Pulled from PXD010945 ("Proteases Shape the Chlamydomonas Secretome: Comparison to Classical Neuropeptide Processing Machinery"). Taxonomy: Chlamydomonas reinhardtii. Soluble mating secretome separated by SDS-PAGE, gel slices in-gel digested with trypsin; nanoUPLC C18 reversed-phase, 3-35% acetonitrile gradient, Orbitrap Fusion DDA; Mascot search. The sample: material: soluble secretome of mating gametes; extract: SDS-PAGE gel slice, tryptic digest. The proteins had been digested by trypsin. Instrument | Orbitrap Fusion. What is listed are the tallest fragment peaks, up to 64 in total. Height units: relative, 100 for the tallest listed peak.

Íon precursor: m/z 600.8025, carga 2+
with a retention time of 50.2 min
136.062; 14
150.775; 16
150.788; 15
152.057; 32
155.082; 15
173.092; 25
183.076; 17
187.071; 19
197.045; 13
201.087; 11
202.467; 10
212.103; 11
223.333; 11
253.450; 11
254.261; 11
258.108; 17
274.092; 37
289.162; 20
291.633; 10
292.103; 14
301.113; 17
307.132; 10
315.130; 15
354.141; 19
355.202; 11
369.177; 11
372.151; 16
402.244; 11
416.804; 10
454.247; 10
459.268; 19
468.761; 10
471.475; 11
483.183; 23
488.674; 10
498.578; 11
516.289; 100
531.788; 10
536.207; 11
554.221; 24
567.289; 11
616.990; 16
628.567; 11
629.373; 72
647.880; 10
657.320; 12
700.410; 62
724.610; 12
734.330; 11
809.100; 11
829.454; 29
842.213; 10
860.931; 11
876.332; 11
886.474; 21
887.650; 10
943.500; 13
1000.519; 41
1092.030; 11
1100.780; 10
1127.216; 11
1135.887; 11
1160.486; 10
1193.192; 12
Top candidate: EAGGGEALGGLGGR (firm, 99%)
Mods: none
Precursor error: +0.8 ppm
Protein match: TROVE domain-containing protein (CHLRE_17g726850v5, A0A2K3CQP7)
Location: 214-227
Measured neutral mass: 1199.590 Da
Order taken from the database: E1-A2, G12-R14
Peaks accounted for: 173.092 [a2], 183.076 [b2-H2O], 187.071 [internal-GE], 201.087 [b2], 258.108 [b3], 289.162 [y3], 301.113 [internal-GGGE], 315.130 [b4], 354.141 [b5-H2O], 372.151 [b5], 402.244 [y4], 459.268 [y5], 483.183 [b6-H2O], 516.289 [y6], 554.221 [b7-H2O], 629.373 [y7], 700.410 [y8], 829.454 [y9], 886.474 [y10], 943.500 [y11], 1000.519 [y12]